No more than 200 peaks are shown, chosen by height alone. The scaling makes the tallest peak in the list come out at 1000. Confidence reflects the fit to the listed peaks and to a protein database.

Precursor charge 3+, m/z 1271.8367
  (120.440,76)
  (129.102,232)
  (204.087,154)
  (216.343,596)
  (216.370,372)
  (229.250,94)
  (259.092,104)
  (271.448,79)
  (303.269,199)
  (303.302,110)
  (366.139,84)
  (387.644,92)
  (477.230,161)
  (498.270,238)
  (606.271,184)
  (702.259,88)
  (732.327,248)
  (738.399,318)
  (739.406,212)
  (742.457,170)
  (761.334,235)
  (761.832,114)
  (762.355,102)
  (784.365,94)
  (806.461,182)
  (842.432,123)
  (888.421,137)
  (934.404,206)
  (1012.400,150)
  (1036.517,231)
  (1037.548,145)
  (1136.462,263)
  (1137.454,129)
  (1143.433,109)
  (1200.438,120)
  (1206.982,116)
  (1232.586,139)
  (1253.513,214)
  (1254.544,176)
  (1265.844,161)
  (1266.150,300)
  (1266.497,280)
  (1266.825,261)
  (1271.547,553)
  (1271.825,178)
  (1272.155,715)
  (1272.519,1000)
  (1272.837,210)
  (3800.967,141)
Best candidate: EEEGEKEEEEGQEEEEEEDEGAKSDQAEEGGSEK
Reliability: 60%
Neutral mass: 3812.488 Da
Ion assignments: y_1-H2O 129.102, b_2 259.092, y_5 477.230, y_6 606.271, y_15^2 761.334, y_15^2 13C 761.832, y_9 934.404, y_19^2 1012.400, y_11 1136.462, b_10-H2O 1200.438, parent-H2O^3 1265.844, parent-NH3^3 1266.150, parent^3 1271.825, parent^3 13C 1272.155

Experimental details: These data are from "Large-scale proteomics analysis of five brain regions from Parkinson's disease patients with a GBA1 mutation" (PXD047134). Origin (species): Homo sapiens. Tissue lysed in 5% SDS, S-Trap digestion with trypsin, nanoUPLC C18 (T3 HSS) 150 min gradient, Q Exactive HFX, data-dependent acquisition Top20. Sample details: material: brain tissue; clinical group: control. Protein cleavage by trypsin. The data were collected using HCD fragmentation.